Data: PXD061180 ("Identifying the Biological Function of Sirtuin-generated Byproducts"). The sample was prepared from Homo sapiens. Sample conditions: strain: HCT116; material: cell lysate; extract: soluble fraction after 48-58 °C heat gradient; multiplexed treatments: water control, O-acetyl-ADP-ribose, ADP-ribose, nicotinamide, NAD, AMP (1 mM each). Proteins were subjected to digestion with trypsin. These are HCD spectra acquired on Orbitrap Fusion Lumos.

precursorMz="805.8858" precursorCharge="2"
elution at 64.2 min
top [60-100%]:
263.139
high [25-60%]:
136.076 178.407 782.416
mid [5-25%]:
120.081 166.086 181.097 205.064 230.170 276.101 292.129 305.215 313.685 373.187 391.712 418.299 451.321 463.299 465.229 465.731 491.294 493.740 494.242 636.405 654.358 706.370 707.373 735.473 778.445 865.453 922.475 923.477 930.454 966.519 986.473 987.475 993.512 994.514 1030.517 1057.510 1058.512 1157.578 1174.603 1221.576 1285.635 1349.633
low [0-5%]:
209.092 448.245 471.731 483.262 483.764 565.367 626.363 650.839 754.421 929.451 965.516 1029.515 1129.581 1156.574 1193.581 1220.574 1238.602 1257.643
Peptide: (+304.21)-WYQM(+15.99)GAYQPF
Posterior probability: 0.99
PTMs: a TMTpro tag on the N-terminus and oxidation on M4; Elemental formula: C71[13C]7H104N14[15N]2O19S; Calculated monoisotopic mass: 1609.7560 Da; Error: +0.7 ppm; Bond coverage: 9 of 9; Protein: Neutral alpha-glucosidase AB (GANAB, Q14697); Taxon: Homo sapiens; Precursor neutral mass: 1609.757 Da; Order not fixed by the main ion series: none
Explained peaks: imm F 120.08, imm Y 136.08, y1+ 166.09, y2+ 263.14, internal M(+15.99)GA 276.10, internal GAY 292.13, cleaved tag 305.22, y3-H2O+ 373.19, a1+ 463.30, b1+ 491.29, a2+ 626.36, b2+ 654.36, a3+ 754.42, b3+ 782.42, b4-CH4SO+ 865.45, b5-CH4SO+ 922.48, b5-CH4SO+ isotope 923.48, b4+ 929.45, b4+ isotope 930.45, b5+ 986.47, b6-CH4SO+ 993.51, a6+ 1029.52, b6+ 1057.51, b7-CH4SO+ 1156.57, b7+ 1220.57